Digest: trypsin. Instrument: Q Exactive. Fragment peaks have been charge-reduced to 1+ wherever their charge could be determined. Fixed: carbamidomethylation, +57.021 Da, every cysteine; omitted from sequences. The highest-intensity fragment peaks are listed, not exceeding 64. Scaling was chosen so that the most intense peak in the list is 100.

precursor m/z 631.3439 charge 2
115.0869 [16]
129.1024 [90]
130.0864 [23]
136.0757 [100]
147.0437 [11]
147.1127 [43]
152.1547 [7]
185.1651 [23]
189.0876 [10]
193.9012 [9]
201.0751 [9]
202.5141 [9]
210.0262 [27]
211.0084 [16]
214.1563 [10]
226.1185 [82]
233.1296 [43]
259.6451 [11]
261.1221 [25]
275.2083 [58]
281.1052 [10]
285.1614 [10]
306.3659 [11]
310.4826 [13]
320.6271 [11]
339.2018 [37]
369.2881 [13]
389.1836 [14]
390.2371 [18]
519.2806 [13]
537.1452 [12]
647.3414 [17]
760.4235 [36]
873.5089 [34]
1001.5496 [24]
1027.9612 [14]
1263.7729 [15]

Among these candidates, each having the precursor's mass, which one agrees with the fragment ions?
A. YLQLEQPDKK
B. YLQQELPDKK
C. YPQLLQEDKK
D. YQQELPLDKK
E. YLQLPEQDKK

YPQLLQEDKK, candidate C. For the b and y ions, the match counts are 4 for A, 3 for B, 9 for C, 3 for D and 4 for E.

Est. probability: 99%
Matched peaks:
- y1-H2O, 129.10
- y1-NH3, 130.09
- immonium Y, 136.08
- y1, 147.11
- int(PQ), 226.12
- a2, 233.13
- b2, 261.12
- y2, 275.21
- int(PQL), 339.20
- b3, 389.18
- y3, 390.24
- y4, 519.28
- y5, 647.34
- y6, 760.42
- y7, 873.51